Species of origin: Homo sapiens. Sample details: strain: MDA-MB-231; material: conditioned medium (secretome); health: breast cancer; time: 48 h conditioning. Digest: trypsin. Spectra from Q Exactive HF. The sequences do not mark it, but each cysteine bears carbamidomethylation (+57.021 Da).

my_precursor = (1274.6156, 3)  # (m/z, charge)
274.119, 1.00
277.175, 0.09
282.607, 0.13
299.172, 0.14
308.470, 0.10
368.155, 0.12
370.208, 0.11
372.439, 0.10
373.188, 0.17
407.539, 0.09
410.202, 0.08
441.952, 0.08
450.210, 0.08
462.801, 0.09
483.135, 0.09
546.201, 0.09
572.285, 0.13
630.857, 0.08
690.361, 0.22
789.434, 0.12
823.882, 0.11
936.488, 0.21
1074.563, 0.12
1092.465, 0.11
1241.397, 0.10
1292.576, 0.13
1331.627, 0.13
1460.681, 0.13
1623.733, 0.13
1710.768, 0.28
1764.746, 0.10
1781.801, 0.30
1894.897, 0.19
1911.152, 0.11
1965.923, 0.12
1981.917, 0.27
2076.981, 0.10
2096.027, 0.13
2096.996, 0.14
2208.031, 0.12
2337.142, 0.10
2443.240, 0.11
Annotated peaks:
y6: 690.361
y7 +V: 789.434
y8 +F: 936.488
y11 +EEH: 1331.627
y12 +E: 1460.681
y13 +Y: 1623.733
y14 +S: 1710.768
y15 +A: 1781.801
y16 +L: 1894.897
y17 +S: 1981.917
b2 +SW: 274.119
b3 +V: 373.188
b5 +QA: 572.285
y18-H2O: 2076.981
internal-VQA: 299.172
internal-LGAQ: 370.208
Match: SWVQAQGACQELGAQLLSLASYEEEHFVANMLNK - strong, 90%
Modified residues: only the fixed ones
Mass error: +1.6 ppm
Bond coverage: 13 of 33
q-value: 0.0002
Protein: C-type mannose receptor 2 (MRC2, Q9UBG0)
Organism: Homo sapiens
Order not shown by the fragments: S1-W2, Q4-A5, Q6-L17, E24-H26, A29-K34